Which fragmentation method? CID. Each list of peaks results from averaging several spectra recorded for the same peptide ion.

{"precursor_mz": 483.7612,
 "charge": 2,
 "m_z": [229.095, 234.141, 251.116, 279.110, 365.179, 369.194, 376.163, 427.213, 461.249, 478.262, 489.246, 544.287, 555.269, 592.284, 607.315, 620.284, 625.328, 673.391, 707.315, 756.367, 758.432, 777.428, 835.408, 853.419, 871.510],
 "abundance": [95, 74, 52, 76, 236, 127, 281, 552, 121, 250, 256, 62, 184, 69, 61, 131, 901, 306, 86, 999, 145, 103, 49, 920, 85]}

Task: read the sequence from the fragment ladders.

For precursor m/z 483.7612 and charge 2+: neutral mass 965.508 Da.

Starting from water plus a proton (19.018), the y series reads from the C-terminus:
y2 234.141: +215.123 = a gap that could be K + S
y3 365.179: +131.038 = M
y4 478.262: +113.083 = L/I
y5 625.328: +147.066 = F
y6 756.367: +131.039 = M
y7 853.419: +97.052 = P
Last y -> MH+ (whole peptide): 113.10 = L/I

Sequence with mass gaps: LPMFLM<gap 215.123>. Any L could be I.

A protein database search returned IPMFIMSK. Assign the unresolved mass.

SK accounts for the 215.123 gap (calc. 215.127).
The whole peptide comes to 965.508 Da, against 965.508 measured.

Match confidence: 0.99
Interpreted peaks: 234.141 = y2, 365.179 = y3, 478.262 = y4, 625.328 = y5, 756.367 = y6, 853.419 = y7, 427.213 = y7^2, 489.246 = b4, 607.315 = y5-H2O, 835.408 = y7-H2O, 461.249 = a4, 229.095 = internal PM, 251.116 = internal MF-CO, 279.110 = internal MF, 376.163 = internal PMF, 620.284 = internal PMFIM, 707.315 = internal PMFIMS